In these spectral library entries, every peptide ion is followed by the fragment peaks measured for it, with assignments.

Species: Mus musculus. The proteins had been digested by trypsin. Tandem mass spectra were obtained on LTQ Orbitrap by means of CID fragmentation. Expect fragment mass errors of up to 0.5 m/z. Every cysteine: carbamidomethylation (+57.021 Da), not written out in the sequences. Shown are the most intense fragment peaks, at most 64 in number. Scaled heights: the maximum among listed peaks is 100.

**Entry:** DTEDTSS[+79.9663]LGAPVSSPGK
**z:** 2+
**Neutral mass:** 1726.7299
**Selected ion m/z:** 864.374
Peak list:
(301.25; 13) y3+; (388.14; 8) y4+; (474.75; 4); (475.37; 14); (562.17; 7) b5+; (589.40; 4); (631.20; 4) b6-H2O+; (635.17; 5)
(642.43; 4); (649.07; 5) b6+; (671.30; 100) y7+; (672.29; 5) y7+ iso1; (742.26; 13) y8+; (743.40; 3) y8+ iso1; (757.02; 3); (766.00; 5)
(766.83; 7); (776.02; 3); (777.24; 3); (778.73; 4); (793.37; 4); (794.99; 6); (797.61; 5); (799.37; 38) y9+
(805.77; 12); (806.40; 61); (807.06; 7); (813.09; 15); (815.05; 28); (824.97; 10); (825.78; 12); (831.67; 45)
(846.23; 20); (846.95; 6); (851.75; 12); (890.10; 4); (904.60; 4); (912.57; 7); (923.27; 10); (929.01; 4)
(941.32; 61); (959.17; 24) b10-H3PO4+; (985.08; 3); (986.21; 5) b9+; (1039.22; 10) b10-H2O+; (1050.50; 10); (1057.26; 23) b10+; (1079.37; 10) y11+
(1119.43; 3); (1137.39; 11); (1154.80; 8); (1155.44; 5) b12-H3PO4+; (1166.29; 4) y12+; (1253.32; 12) b12+; (1267.29; 3); (1311.11; 9)
(1322.24; 10); (1329.29; 8); (1340.27; 4); (1382.57; 5) y14+; (1391.23; 6); (1409.15; 7); (1409.82; 4); (1427.13; 10)
How sure: fairly confident
Competing matches: DTEDTS[+79.9663]SLGAPVSSPGK (doubtful)